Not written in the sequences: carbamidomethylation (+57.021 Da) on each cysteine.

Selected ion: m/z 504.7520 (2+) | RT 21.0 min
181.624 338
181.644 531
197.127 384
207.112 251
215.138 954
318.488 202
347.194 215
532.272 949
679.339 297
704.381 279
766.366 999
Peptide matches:
1. EISFANAEK (almost certain, 99%)
Error: -2.9 ppm; Intensity explained: 63%; Protein: Uncharacterized membrane protein YGL140C (YGL140C, P53120); Observed mass: 1007.489 Da
Interpreted peaks: 215.138 = a2, 347.194 = y3, 532.272 = y5, 679.339 = y6, 766.366 = y7

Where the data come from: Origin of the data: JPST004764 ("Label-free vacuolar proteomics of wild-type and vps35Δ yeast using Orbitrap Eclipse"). The sample was sourced from Saccharomyces cerevisiae. Sample conditions: strain: BY4741; material: isolated vacuoles; genotype: vps35 deletion; time: stationary phase. Proteolysis: trypsin. Fragmentation: HCD; instrument: Orbitrap Eclipse.